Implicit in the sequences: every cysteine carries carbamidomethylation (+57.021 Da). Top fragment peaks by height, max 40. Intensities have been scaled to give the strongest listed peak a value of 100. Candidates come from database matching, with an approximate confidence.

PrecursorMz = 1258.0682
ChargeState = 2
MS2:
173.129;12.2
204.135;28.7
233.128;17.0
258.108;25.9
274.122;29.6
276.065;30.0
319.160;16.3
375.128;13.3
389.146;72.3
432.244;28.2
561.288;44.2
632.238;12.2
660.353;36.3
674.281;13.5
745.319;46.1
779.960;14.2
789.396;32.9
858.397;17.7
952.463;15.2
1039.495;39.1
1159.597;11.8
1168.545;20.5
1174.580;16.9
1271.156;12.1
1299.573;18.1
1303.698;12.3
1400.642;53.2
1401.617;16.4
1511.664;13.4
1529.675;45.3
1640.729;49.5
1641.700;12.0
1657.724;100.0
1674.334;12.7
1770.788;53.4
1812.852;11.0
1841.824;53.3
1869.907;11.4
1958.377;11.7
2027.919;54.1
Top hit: LCDVGEAIQETMESYEVELDGK (prob. 0.99)
Formula: C105H167N25O42S2
Calculated monoisotopic mass: 2514.1142 Da
Precursor error: +3.0 ppm
Bond coverage: 18 of 21
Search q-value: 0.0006
Protein: Methionine aminopeptidase 2 (NEMVEDRAFT_v1g181577, A7RT23)
Residues: 234-255
Species: Nematostella vectensis
Order not fixed by the main ion series: L1-C2, G5-E6, G21-K22
Assigned peaks: y2+ +GK (204.135); y3+ +D (319.160); y4+ +L (432.244); y5+ +E (561.288); y6+ +V (660.353); y7+ +E (789.396); y8+ +Y (952.463); y9+ +S (1039.495); y10+ +E (1168.545); y11+ +M (1299.573); y12+ +T (1400.642); y13+ +E (1529.675); y14+ +Q (1657.724); y15+ +I (1770.788); y16+ +A (1841.824); y18+ +GE (2027.919); b2+ +LC (274.122); b3+ +D (389.146); b6+ +VGE (674.281); b7+ +A (745.319); b8+ +I (858.397); y13-H2O+ (1511.664); internal-QE (258.108); internal-CD (276.065)

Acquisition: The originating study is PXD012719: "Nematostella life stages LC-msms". This sample is of Nematostella vectensis origin. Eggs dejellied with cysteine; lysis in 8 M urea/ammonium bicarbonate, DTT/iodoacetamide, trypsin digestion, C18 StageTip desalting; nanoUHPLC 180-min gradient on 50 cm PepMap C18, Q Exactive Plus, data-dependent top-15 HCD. Enzymatic digestion was performed using trypsin. Charge deconvolution was applied to those fragments whose charge was readable.